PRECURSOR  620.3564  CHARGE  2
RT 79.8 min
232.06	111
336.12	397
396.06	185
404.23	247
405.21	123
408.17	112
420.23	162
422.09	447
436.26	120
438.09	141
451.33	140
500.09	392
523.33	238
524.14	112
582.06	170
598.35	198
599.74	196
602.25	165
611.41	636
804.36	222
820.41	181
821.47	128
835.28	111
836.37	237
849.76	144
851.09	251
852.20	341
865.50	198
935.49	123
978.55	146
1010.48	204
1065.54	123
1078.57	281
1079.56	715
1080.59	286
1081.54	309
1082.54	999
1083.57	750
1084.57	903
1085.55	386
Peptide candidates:
1. [TMTpro]-MSAATVLSR | 0.90
Calculated monoisotopic mass: 1238.6977 Da; Precursor error: +0.4 ppm; Explained intensity: 17%; Backbone bonds with an ion: 5 of 8; Observed mass: 1238.698 Da; Order taken from the database: A3-V6
Fragment matches:
408.17 a1
436.26 b1
523.33 b2
524.14 b2 iso1
611.41 prec-H2O 2+
804.36 y8
865.50 b6
978.55 b7
1065.54 b8

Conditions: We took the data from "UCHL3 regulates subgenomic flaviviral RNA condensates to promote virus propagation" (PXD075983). Biological source: Homo sapiens. The study asks which host proteins associate with Zika virus subgenomic flaviviral RNA (sfRNA) during infection. HEK293 cells expressing a BoxB-tagged sfRNA or a control RNA motif together with the BASU biotin ligase were infected with Zika virus or mock-infected, and biotinylated proteins were captured on streptavidin and quantified by isobaric-labelled LC-MS/MS. Biotin-labelled proteins captured on streptavidin magnetic beads, eluted by boiling, digested, TMT labelled, peptides fractionated; LC-MS/MS on Q Exactive Orbitrap. The sample: strain: HEK293; material: streptavidin pulldown of cell lysate; extract: biotinylated proteins (BASU proximity labelling, streptavidin enrichment); mixed conditions: ZIKV sfRNA-BoxB or control RNA motif, Zika virus or mock infection. Enzymatic digestion was performed using trypsin. The instrument in this experiment was Q Exactive HF; ions were fragmented by CID. Fragment tolerance: 0.5 m/z.